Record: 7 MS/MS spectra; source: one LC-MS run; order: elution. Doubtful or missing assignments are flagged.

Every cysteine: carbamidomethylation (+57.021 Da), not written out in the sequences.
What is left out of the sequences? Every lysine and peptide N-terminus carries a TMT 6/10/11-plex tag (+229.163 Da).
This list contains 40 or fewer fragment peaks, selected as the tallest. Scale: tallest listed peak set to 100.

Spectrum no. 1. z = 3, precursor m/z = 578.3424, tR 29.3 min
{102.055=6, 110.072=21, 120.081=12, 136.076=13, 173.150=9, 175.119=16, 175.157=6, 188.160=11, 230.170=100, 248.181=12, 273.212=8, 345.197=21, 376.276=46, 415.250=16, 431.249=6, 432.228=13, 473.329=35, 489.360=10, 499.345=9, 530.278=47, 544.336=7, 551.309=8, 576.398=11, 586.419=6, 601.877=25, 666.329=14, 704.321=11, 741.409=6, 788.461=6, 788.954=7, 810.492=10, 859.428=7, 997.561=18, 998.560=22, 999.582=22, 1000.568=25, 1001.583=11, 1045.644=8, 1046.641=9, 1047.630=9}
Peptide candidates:
1. GQDPYSILRPK isolated at M+1 (prob. 0.70)
Fragment annotation: y1 +K 376.276 | y2 +P 473.329 | y8++ 601.877 | b2 +GQ 415.250 | b3 +D 530.278 | Y immonium 136.076 | cleaved tag 230.170

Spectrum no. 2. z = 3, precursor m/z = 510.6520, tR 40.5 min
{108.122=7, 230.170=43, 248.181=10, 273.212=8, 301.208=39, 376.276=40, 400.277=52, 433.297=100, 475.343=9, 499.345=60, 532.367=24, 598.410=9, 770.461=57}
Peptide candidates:
1. AVVVGDLNVGK isolated at M+1 (prob. 0.99)
PTMs: only the fixed ones; Monoisotopic mass: 1527.9390 Da; Bond coverage: 8 of 10; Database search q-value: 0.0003; Species: Danio rerio; Order taken from the database: G5-D6, L7-N8
Fragment annotation: y1 +K 376.276 | y2 +G 433.297 | y3 +V 532.367 | b1 +A 301.208 | b2 +V 400.277 | b3 +V 499.345 | b4 +V 598.410 | b6 +GD 770.461 | a1 273.212 | cleaved tag 230.170

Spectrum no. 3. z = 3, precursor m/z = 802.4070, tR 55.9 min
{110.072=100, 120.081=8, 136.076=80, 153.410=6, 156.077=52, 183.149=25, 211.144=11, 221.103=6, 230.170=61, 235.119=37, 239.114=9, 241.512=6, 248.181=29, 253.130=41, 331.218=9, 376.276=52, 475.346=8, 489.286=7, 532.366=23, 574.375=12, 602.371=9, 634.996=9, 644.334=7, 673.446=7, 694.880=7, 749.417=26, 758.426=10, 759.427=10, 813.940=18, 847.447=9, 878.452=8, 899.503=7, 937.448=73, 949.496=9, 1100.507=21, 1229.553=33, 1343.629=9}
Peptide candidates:
1. VGYESGDYELLAEGCGVK isolated at M+1 (prob. 0.99)
PTMs: only the fixed ones; Monoisotopic mass: 2403.2034 Da; Bond coverage: 9 of 17; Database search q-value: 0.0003; Species: Danio rerio; Order taken from the database: V1-D7, G14-C15
Fragment annotation: y1 +K 376.276 | y2 +V 475.346 | y3 +G 532.366 | y5 +GC 749.417 | y6 +E 878.452 | y7 +A 949.496 | b7 937.448 | b8 +Y 1100.507 | b9 +E 1229.553 | Y immonium 136.076 | cleaved tag 230.170

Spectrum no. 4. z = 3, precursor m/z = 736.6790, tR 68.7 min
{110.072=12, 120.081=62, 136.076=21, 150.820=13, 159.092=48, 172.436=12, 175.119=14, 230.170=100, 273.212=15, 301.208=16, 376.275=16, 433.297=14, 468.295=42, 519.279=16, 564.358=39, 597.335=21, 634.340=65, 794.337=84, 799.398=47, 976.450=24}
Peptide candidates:
1. ASMCDLSLWDSDEPVPR isolated at M+1 (prob. 0.90)
PTMs: only the fixed ones; Monoisotopic mass: 2206.0237 Da; Bond coverage: 7 of 16; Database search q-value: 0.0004; Species: Danio rerio; Order taken from the database: S2-M3, C4-D5, L6-D10, S11-D12, P14-P16
Fragment annotation: y1 +R 175.119 | y4 +PVP 468.295 | y5 +E 597.335 | y7 +SD 799.398 | b1 +A 301.208 | b3 +SM 519.279 | b5 +CD 794.337 | b7-H2O 976.450 | a1 273.212 | W immonium 159.092 | cleaved tag 230.170

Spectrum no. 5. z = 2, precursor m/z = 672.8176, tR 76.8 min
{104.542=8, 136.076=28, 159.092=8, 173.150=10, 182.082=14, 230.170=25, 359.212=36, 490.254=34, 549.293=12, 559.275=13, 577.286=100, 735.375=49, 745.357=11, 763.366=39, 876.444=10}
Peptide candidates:
1. EMSWIADTY (prob. 0.99)
PTMs: only the fixed ones; Monoisotopic mass: 1343.6270 Da; Bond coverage: 6 of 8; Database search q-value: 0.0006; Order taken from the database: A6-T8
Fragment annotation: y1 +Y 182.082 | b1 +E 359.212 | b2 +M 490.254 | b3 +S 577.286 | b4 +W 763.366 | b5 +I 876.444 | b3-H2O 559.275 | b4-H2O 745.357 | a3 549.293 | a4 735.375 | Y immonium 136.076 | W immonium 159.092 | cleaved tag 230.170

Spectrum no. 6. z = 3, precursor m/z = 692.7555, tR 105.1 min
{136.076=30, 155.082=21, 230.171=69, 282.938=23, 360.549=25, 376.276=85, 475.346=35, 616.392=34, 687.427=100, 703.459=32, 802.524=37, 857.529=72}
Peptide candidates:
1. SVSLALGPGYVVDLVK isolated at M+1 (prob. 0.90)
PTMs: only the fixed ones; Monoisotopic mass: 2074.2444 Da; Bond coverage: 7 of 15; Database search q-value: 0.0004; Species: Danio rerio; Order taken from the database: S1-L4, L6-G7, P8-V11, D13-L14
Fragment annotation: y1 +K 376.276 | y2 +V 475.346 | y4 +DL 703.459 | y5 +V 802.524 | b4 616.392 | b5 +A 687.427 | b7 +LG 857.529 | int. GP 155.082 | Y immonium 136.076 | cleaved tag 230.171

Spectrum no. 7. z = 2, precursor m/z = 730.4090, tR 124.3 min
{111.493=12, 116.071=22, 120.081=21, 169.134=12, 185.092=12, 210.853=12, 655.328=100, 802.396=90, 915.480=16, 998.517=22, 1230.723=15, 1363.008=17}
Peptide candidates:
1. FYDFITTILP isolated at M+1 (prob. 0.80)
Fragment annotation: y1 +P 116.071 | b3 +FYD 655.328 | b4 +F 802.396 | b5 +I 915.480 | b6-H2O 998.517 | F immonium 120.081

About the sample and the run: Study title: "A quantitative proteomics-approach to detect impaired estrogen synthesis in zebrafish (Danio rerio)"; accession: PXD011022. This sample is of Danio rerio origin. Zebrafish were exposed for 21 days to the aromatase inhibitor fadrozole at 0, 0.1, 1 and 10 µg/L in a fish short-term reproduction assay to link aromatase inhibition with reproductive effects. Liver and gonad proteomes of each sex were quantified by TMT-6plex, with the dose groups and replicates pooled into one multiplexed run per tissue. Tissue homogenized in urea/thiourea/CHAPS/TEAB; TCEP reduction, iodoacetamide alkylation, overnight trypsin digestion; TMT-6plex labelling and pooling; nanoLC gradient 5–95% acetonitrile, data-dependent acquisition on Q Exactive. Sample details: material: testis; time: 21 days exposure. The protease used was trypsin. Spectrometer: Q Exactive.